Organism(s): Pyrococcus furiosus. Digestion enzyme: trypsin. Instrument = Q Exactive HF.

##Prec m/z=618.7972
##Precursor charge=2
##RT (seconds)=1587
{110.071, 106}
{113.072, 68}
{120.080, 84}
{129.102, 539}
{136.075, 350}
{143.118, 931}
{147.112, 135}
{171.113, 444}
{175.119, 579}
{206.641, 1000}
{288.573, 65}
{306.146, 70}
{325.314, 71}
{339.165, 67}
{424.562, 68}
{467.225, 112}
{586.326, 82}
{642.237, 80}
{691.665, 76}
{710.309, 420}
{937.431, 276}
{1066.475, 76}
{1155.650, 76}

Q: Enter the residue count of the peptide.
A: Residue count: 10.

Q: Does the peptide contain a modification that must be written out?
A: Nope.

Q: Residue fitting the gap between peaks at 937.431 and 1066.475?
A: A residue mass of 129.043, that of glutamate (E), matches the observed gap of 129.044.

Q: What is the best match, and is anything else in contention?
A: GLENLNEYER (almost certain)

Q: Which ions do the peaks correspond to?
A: 136.08 is imm(Y), 143.12 is a2, 171.11 is b2, 175.12 is y1, 467.23 is y3, 710.31 is y5, 937.43 is y7, 1066.48 is y8

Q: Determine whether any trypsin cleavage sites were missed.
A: The peptide contains none.

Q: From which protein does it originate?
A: Thermostable carboxypeptidase 1 (PF0456, Q8U3L0), residues 75 to 84.

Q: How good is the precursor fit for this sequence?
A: m/z calculated: 618.7964. Resulting error: +1.3 ppm.

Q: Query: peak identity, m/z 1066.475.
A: m/z 1066.475: y8, the last 8 residues (ENLNEYER), charge 1+.